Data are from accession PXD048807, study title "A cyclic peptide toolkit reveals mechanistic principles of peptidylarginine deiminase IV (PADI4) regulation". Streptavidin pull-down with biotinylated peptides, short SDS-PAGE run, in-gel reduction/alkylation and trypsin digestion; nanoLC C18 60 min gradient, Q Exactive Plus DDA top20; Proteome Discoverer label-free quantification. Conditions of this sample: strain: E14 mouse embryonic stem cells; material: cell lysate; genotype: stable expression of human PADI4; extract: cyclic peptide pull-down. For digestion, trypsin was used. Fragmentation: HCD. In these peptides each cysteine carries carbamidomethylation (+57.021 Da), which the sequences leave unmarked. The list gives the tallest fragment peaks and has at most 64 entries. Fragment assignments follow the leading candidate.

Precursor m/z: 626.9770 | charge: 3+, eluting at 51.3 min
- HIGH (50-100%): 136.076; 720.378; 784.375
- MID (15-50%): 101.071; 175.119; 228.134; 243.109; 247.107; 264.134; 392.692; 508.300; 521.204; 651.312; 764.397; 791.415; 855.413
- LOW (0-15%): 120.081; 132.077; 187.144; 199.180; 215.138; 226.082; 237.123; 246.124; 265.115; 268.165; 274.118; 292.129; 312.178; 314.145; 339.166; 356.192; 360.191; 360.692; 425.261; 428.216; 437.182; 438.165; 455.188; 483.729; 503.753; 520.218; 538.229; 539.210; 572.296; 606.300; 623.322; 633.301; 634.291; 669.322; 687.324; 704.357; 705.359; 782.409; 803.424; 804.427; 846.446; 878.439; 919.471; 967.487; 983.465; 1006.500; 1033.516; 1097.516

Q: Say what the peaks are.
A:
175.119 → y1 +R
312.178 → y2 +H
425.261 → y3 +L
572.296 → y4 +M[Oxidation]
687.324 → y5 +D
784.375 → y6 +P
392.692 → y6^2
855.413 → y7 +A
983.465 → y8 +Q
1097.516 → y9 +N
292.129 → b2 +QY
455.188 → b3 +Y
669.322 → b5 +TL
782.409 → b6 +L
508.300 → y4-64
623.322 → y5-64
720.378 → y6-64
360.692 → y6-64^2
791.415 → y7-64
919.471 → y8-64
483.729 → y8-17^2
1033.516 → y9-64
704.357 → y12-17^2
274.118 → b2-18
437.182 → b3-18
438.165 → b3-17
538.229 → b4-18
539.210 → b4-17
651.312 → b5-18
764.397 → b6-18
878.439 → b7-18
1006.500 → b8-18
101.071 → a1
264.134 → a2
187.144 → internal TL-28
215.138 → internal TL
228.134 → internal LN
243.109 → internal NQ
314.145 → internal NQA
356.192 → internal LNQ
136.076 → immonium Y

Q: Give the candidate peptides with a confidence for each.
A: QYYTLLNQAPDM[Oxidation]LHR (near certain, 99%)

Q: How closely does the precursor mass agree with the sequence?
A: The error is -0.1 ppm relative to the theoretical m/z of 626.9771.

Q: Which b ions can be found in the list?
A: b2, b3, b5 and b6.

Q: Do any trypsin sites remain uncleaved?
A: No site was missed.

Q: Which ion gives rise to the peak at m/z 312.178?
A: m/z: 312.178 | Ion: y2 | Description: the last 2 residues (HR), charge 1+